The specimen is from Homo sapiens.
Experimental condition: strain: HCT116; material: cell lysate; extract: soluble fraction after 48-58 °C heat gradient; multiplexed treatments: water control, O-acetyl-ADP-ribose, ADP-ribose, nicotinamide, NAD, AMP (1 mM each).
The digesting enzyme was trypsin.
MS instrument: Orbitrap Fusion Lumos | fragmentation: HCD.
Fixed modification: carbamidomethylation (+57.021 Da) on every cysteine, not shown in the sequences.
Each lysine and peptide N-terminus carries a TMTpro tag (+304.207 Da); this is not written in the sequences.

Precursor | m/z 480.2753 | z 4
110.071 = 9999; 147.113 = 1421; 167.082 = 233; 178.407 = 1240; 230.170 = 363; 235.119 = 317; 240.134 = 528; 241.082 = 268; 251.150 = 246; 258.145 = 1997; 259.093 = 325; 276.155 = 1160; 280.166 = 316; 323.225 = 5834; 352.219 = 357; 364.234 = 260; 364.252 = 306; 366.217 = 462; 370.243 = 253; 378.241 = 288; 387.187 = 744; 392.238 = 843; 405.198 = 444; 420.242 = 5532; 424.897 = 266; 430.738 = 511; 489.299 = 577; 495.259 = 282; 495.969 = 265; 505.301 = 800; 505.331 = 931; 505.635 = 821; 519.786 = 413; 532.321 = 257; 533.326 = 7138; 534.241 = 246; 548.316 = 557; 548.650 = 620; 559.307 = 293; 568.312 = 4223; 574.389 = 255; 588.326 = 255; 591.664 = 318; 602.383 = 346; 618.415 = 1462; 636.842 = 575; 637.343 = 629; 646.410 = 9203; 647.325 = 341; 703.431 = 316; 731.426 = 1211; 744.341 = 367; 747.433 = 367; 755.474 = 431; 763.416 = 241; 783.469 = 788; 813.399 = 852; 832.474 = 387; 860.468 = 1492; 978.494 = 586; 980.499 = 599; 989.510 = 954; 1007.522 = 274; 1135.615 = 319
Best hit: DLLHPSLEEEK
Confidence: very likely
Molecular formula: C73[13C]14H142N16[15N]4O27
Mass error: +0.9 ppm
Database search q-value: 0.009
Protein match: Ribosomal protein eS27-like (RPS27L, Q71UM5)
Location: 6-16
Explained peaks: 110.071 = imm. H, 235.119 = int. HP, 241.082 = int. EE-H2O, 251.150 = int. LH, 259.093 = int. EE, 364.234 = int. LLH, 392.238 = b4²⁺, 420.242 = b1, 424.897 = y8³⁺, 505.331 = a2, 519.786 = y6²⁺, 533.326 = b2, 559.307 = y7-H2O²⁺, 568.312 = y7²⁺, 618.415 = a3, 636.842 = y8²⁺, 637.343 = y8²⁺ iso1, 646.410 = b3, 755.474 = a4, 783.469 = b4, 1135.615 = y7